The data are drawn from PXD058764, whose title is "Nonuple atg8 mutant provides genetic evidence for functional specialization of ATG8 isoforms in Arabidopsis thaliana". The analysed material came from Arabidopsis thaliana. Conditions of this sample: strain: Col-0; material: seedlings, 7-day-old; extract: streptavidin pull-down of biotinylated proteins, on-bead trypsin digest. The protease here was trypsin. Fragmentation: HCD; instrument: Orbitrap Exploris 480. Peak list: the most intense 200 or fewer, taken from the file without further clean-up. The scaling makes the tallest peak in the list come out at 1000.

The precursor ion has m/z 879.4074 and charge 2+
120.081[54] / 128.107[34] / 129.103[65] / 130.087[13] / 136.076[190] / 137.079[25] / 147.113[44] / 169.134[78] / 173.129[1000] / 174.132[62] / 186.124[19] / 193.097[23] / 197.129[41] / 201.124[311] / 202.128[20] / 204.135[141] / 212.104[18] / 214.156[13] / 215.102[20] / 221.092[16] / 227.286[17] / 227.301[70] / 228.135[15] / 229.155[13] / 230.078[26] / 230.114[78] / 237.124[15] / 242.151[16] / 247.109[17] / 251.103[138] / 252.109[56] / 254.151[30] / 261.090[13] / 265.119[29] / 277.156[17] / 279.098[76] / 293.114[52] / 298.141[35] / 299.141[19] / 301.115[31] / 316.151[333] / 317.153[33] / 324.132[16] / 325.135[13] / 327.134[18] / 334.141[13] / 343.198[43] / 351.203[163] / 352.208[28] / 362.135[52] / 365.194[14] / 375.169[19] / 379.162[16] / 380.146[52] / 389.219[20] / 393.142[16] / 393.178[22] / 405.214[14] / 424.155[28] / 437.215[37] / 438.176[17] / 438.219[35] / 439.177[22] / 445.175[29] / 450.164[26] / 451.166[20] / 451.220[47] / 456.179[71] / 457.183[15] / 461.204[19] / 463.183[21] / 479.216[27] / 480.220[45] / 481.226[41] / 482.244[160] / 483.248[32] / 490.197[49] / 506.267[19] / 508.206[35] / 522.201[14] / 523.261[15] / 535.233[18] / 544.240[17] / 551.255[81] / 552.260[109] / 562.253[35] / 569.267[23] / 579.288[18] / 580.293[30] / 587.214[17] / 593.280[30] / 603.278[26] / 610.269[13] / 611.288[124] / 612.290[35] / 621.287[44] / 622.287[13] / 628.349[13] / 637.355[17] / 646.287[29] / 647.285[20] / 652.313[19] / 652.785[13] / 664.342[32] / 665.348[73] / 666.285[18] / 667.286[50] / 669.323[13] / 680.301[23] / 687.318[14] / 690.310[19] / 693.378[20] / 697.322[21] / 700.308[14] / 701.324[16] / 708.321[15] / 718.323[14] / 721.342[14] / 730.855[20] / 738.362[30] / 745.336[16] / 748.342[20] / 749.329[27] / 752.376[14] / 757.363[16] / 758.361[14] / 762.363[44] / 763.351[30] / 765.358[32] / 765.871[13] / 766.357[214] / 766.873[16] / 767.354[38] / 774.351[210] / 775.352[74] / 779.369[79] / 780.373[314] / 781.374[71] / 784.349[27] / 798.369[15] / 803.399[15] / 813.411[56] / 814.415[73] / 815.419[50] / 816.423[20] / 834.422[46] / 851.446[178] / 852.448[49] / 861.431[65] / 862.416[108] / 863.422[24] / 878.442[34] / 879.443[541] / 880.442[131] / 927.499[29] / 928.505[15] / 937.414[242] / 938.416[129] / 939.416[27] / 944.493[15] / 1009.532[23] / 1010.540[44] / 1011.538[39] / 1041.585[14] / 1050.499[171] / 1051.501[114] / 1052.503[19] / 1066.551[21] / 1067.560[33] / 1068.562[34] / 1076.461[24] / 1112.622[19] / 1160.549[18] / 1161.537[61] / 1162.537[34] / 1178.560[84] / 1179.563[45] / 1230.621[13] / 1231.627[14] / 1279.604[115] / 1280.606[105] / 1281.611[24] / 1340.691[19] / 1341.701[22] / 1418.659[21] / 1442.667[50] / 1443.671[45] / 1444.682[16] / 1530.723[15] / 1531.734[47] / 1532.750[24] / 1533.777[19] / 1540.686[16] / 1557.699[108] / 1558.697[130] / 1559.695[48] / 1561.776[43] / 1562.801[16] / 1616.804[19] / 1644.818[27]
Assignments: 147.113 y1, 204.135 y2, 351.203 y3, 482.244 y4, 611.288 y5, 774.351 y6, 937.414 y7, 1050.499 y8, 1178.560 y9, 1279.604 y10, 1442.667 y11, 1557.699 y12, 201.124 b2, 316.151 b3, 479.216 b4, 708.321 b6, 129.103 y1-H2O, 130.087 y1-NH3, 186.124 y2-H2O, 593.280 y5-H2O, 1160.549 y9-H2O, 1161.537 y9-NH3, 298.141 b3-H2O, 461.204 b4-H2O, 562.253 b5-H2O, 690.310 b6-H2O, 803.399 b7-H2O, 173.129 a2, 451.220 a4, 212.104 int(TQ-H2O), 214.156 int(QL-CO), 215.102 int(VD), 230.114 int(TQ), 237.124 int(YT-CO), 242.151 int(QL), 247.109 int(YT-H2O), 251.103 int(DY-CO), 261.090 int(EM), 265.119 int(YT), 277.156 int(LY), 279.098 int(DY), 293.114 int(YE), 299.141 int(YY-CO), 327.134 int(YY), 343.198 int(TQL), 362.135 int(DYT-H2O), 375.169 int(YTQ-H2O), 380.146 int(DYT), 393.178 int(YTQ), 405.214 int(QLY), 424.155 int(YEM), 456.179 int(YYE), 508.206 int(DYTQ), 587.214 int(YYEM), 120.081 imm. F, 136.076 imm. Y, 137.079 imm. Y+i, 174.132 a2+i, 202.128 b2+i, 252.109 int(DY-CO)+i, 317.153 b3+i, 352.208 y3+i, 457.183 int(YYE)+i, 483.248 y4+i, 612.290 y5+i, 775.352 y6+i, 938.416 y7+i, 939.416 y7+2i, 1051.501 y8+i, 1052.503 y8+2i, 1162.537 y9-NH3+i, 1179.563 y9+i, 1280.606 y10+i, 1281.611 y10+2i, 1443.671 y11+i, 1444.682 y11+2i, 1558.697 y12+i, 1559.695 y12+2i
Best match: TVDYTQLYYEMFGK 99%
Molecular formula: C82H116N16O25S
Explained intensity: 55%
Bond coverage: 12 of 13
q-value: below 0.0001
Order taken from the database: T1-V2